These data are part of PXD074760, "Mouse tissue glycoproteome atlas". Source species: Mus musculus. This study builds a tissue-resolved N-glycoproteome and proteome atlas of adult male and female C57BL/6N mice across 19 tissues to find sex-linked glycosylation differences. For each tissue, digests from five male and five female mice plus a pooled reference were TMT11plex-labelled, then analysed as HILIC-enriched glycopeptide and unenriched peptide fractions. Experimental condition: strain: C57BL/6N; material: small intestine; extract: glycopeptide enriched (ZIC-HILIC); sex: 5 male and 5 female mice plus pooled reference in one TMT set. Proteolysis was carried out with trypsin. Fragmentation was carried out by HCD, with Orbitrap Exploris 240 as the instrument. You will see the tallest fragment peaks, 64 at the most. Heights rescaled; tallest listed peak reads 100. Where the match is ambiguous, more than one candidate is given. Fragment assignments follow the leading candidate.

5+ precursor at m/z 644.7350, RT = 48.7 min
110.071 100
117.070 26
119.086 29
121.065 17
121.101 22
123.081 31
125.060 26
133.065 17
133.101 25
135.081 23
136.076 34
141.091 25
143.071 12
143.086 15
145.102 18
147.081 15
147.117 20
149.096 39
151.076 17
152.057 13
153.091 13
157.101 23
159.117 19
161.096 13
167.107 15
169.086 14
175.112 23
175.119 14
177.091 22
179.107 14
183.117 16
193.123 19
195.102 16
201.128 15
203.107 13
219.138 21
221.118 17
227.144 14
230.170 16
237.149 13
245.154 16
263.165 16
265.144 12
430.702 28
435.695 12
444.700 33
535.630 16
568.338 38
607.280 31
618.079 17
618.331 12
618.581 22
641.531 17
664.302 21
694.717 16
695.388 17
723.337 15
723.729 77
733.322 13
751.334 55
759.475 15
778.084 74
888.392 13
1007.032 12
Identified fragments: y1 +R at 175.119, y7 at 759.475, y13³⁺ at 568.338, y16³⁺ +YSE at 694.717, y17³⁺ +S at 723.729, y18³⁺ +Y at 778.084, b3 +[TMT6plex]-MMN[Deamidated] at 607.280, b4 +G at 664.302, b5 +S at 751.334, b6 +H at 888.392, b6²⁺ at 444.700, b5-H2O at 733.322, b6-H2O²⁺ at 435.695, a5 at 723.337, imm(H) at 110.071, imm(Y) at 136.076, tag ion at 230.170
Candidate: [TMT6plex]-MMN[Deamidated]GSHYSYSESRVEK[TMT6plex]DGLILTSR
Confidence: fairly confident, 85%
Also possible: none found
Modifications: a TMT 6/10/11-plex tag on the N-terminus, deamidation on N3 and a TMT 6/10/11-plex tag on K16 | Formula: C132[13C]8H225N35[15N]2O45S2 | Intensity explained: 40% | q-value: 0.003 | From protein: Parkinson disease protein 7 homolog (Park7, Q99LX0) | Position in protein: 133-156